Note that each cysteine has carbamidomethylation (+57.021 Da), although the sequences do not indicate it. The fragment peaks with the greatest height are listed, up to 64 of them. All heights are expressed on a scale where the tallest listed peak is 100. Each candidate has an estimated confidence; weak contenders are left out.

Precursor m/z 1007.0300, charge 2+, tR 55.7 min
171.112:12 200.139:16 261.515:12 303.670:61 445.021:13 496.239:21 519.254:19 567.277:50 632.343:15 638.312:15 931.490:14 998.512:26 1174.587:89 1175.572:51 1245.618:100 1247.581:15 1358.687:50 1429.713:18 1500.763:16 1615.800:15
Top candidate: QVGLDAALAGADWLITGEGR (confidence 90%)
Mods: none
Calculated monoisotopic mass: 2012.0327 Da
Precursor mass error: +6.3 ppm
Intensity explained: 73%
Neutral mass: 2012.045 Da
Fragment ions: 171.112 -> int(GL) | 200.139 -> a2 | 496.239 -> b5-NH3 | 519.254 -> y5 | 567.277 -> b6-NH3 | 632.343 -> y6 | 638.312 -> b7-NH3 | 931.490 -> y8 | 998.512 -> prec-NH3 2+ | 1174.587 -> y11 | 1245.618 -> y12 | 1358.687 -> y13 | 1500.763 -> y15 | 1615.800 -> y16

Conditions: Derived from Burkholderia sp. H5.7(2011). Experimental condition: strain: SRS-46; genome: SAMN08567954; material: cells; treatment: uranyl nitrate; dose: 1000 µM uranium; time: 1 day; medium: 4 M medium with 0.04% yeast extract. The proteins had been digested by trypsin. Data were collected on Q Exactive.